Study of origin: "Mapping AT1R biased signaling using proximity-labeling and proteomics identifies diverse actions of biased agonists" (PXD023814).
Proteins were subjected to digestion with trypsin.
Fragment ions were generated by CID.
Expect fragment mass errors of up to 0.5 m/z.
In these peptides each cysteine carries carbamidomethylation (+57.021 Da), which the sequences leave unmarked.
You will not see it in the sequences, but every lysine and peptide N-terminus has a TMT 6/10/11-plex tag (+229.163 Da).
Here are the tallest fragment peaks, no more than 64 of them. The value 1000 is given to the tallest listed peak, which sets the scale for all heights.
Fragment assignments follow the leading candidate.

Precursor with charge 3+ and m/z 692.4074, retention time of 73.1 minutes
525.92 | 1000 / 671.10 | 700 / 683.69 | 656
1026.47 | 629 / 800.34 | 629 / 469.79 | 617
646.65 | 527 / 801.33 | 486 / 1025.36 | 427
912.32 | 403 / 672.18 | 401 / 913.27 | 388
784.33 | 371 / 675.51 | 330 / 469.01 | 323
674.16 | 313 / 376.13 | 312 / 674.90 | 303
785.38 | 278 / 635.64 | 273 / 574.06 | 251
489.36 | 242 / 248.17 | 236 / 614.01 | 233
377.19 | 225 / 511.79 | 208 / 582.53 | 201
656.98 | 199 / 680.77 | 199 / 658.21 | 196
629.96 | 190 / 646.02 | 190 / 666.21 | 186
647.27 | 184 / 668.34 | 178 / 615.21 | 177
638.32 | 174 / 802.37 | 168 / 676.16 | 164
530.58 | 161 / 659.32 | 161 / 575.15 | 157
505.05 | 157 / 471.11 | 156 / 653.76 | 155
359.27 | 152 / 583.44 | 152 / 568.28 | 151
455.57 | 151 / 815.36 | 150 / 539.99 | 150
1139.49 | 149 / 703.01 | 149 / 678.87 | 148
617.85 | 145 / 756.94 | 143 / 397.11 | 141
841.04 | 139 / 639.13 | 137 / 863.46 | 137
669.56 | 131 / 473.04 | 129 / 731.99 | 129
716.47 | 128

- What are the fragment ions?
  614.01 (y4); 671.10 (y5); 784.33 (y6); 912.32 (y7); 1025.36 (y8); 638.32 (y10++); 574.06 (b3); 800.34 (b5); 469.01 (b6++); 525.92 (b7++); 582.53 (b8++); 646.65 (b9++); 703.01 (b10++); 672.18 (y5 13C)

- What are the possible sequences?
  CLALLHLLQLGYLYR
Estimated confidence: 0.99
Competing matches: none

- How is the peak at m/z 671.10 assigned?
  m/z 671.10 represents y5, namely the last 5 residues (GYLYR), charge 1+.

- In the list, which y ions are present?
  y4, y5, y6, y7, y8 and y10.

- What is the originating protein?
  XK-related protein 8 (XKR8, Q9H6D3), residues 84 to 98.